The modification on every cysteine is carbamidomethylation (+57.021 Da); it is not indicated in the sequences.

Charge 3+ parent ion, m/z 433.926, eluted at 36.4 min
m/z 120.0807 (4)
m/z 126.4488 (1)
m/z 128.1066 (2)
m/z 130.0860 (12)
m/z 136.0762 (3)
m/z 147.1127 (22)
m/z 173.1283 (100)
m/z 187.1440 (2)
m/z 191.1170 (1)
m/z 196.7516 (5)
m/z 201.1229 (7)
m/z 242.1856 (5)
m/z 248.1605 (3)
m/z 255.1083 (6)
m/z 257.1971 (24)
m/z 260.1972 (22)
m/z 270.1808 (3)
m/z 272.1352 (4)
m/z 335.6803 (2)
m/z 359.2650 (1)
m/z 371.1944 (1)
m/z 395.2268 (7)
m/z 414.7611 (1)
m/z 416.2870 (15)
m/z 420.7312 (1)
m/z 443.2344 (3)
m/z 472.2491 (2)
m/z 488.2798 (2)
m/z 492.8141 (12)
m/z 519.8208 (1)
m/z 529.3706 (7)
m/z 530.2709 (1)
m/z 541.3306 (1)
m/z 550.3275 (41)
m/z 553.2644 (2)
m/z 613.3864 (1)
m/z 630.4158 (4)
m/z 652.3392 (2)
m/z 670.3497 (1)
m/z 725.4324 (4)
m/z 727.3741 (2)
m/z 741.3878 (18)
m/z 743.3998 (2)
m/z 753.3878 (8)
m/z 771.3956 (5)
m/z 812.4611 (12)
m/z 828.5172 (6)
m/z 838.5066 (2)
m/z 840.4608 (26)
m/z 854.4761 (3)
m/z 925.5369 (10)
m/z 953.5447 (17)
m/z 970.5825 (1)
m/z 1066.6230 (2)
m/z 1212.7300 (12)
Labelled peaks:
130.0860  y(1)-NH3
147.1127  y(1)
173.1283  a(2)
201.1229  b(2)
242.1856  y(2)-H2O
260.1972  y(2)
270.1808  LGV internal
272.1352  DR internal
335.6803  b(6)²⁺
359.2650  y(3)
414.7611  y(8)²⁺
416.2870  y(4)
472.2491  b(4)
492.8141  y(9)²⁺
529.3706  y(5)
550.3275  y(10)²⁺
613.3864  y(6)-NH3
630.4158  y(6)
652.3392  b(6)-H2O
670.3497  b(6)
743.3998  a(7)
753.3878  b(7)-H2O
771.3956  b(7)
828.5172  y(8)
1212.7300  y(11)
Matches:
* SLDRPTTLGVLK (prob. 0.99)
Modified residues: none | Formula: C57H102N16O18 | Calculated monoisotopic mass: 1298.7558 Da | Matched intensity: 64% | Backbone bonds with an ion: 10 of 11 | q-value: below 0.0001 | Source protein: eIF-2-alpha kinase activator GCN1 (SMACR_07644, A0A8S8ZWV6) | Protein positions: 52-63 | Order not shown by the fragments: P5-T6

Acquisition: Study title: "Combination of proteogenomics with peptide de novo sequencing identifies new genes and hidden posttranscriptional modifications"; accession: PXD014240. The material is from Sordaria macrospora. The sample: strain: R19027 (wild type); genotype: wild type; genome: PRJNA391581; material: mycelium; time: 7 days; medium: BMM liquid medium; method: trypsin digestion, pH 8. The protease used was trypsin.